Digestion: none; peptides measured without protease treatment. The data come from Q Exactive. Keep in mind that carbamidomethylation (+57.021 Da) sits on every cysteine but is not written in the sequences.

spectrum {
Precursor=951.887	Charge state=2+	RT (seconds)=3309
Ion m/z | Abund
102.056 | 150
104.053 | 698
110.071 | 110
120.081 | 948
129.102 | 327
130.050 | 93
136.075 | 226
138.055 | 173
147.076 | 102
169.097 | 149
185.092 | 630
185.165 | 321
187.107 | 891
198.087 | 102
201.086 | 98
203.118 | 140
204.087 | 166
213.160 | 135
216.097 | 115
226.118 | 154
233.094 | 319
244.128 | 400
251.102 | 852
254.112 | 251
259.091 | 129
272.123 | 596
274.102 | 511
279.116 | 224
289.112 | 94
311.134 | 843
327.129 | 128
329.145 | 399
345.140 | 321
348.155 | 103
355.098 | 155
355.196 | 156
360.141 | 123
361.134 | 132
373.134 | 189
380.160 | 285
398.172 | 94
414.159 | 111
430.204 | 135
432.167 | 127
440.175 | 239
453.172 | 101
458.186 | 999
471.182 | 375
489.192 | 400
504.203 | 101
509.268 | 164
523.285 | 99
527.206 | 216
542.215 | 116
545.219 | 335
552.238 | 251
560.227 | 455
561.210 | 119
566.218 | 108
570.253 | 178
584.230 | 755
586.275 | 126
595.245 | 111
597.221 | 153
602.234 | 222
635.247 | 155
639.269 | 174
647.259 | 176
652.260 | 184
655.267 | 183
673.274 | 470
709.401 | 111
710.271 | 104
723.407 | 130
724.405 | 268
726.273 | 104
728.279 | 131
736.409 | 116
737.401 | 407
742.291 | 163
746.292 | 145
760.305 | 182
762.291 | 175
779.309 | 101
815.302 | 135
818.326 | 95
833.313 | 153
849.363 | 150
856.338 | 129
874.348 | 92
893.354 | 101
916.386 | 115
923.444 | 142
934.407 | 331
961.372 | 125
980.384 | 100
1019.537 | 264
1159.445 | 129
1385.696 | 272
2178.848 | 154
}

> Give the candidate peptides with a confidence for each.
(+42.01)-AASGESGASGGGGSTEEAFMT
Confidence: confident, 99%
Runners-up: n/a

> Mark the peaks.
{"y1-18": 102.056, "imm M": 104.053, "imm F": 120.081, "b2": 185.092, "internal ASG-18": 198.087, "internal EA": 201.086, "internal ASG": 216.097, "y2-18": 233.094, "a3": 244.128, "y2": 251.102, "b3-18": 254.112, "internal EE": 259.091, "b3": 272.123, "internal SGE": 274.102, "internal FM": 279.116, "b4-18": 311.134, "b4": 329.145, "internal ASGE": 345.140, "internal EAF": 348.155, "internal TEE": 360.141, "internal SGES": 361.134, "y3-18": 380.160, "y3": 398.172, "b5-18": 440.175, "b5": 458.186, "b6-18": 527.206, "b6": 545.219, "b7-18": 584.230, "b7": 602.234, "b8-18": 655.267, "b8": 673.274, "b9-18": 742.291, "b9": 760.305, "b11-18": 856.338, "b11": 874.348}

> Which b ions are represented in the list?
b2, b3, b4, b5, b6, b7, b8, b9 and b11.

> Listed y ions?
y2 and y3.

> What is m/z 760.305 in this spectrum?
The peak at m/z 760.305 is the ion b9, which here means the first 9 residues (AASGESGAS), charge 1+.

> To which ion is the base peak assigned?
Ion: b5. m/z: 458.186. Corresponds to the first 5 residues (AASGE), charge 1+.